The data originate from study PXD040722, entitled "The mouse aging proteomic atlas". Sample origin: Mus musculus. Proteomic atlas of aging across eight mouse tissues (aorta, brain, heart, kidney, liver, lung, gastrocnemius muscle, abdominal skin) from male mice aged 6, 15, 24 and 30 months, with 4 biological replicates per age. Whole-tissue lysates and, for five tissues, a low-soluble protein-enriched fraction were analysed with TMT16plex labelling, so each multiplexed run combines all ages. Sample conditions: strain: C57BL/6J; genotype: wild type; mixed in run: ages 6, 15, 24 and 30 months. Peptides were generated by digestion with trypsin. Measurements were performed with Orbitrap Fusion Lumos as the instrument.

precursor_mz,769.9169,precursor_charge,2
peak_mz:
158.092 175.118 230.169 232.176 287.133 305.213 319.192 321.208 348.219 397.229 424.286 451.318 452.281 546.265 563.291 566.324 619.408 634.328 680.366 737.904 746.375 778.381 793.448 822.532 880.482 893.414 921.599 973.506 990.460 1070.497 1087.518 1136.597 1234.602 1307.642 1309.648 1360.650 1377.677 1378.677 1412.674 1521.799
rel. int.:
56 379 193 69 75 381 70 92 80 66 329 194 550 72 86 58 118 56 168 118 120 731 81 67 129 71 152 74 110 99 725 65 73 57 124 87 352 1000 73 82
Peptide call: [TMTpro]-FNNLSQQVER
Chance of being right: 99%
Chemical formula: C60[13C]7H108N18[15N]2O21
Error: +1.2 ppm
Intensity explained: 33%
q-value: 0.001
Protein's organism: Mus musculus
Precursor neutral mass: 1537.819 Da
Order taken from the database: V8-E9
Annotation:
- 452.281: b_1
- 305.213: intact tag
- 175.118: y_1
- 424.286: a_1
- 680.366: b_3
- 880.482: b_5
- 746.375: y_6
- 793.448: b_4
- 287.133: y_2-NH3
- 973.506: y_8
- 1136.597: b_7
- 566.324: b_2
- 158.092: y_1-NH3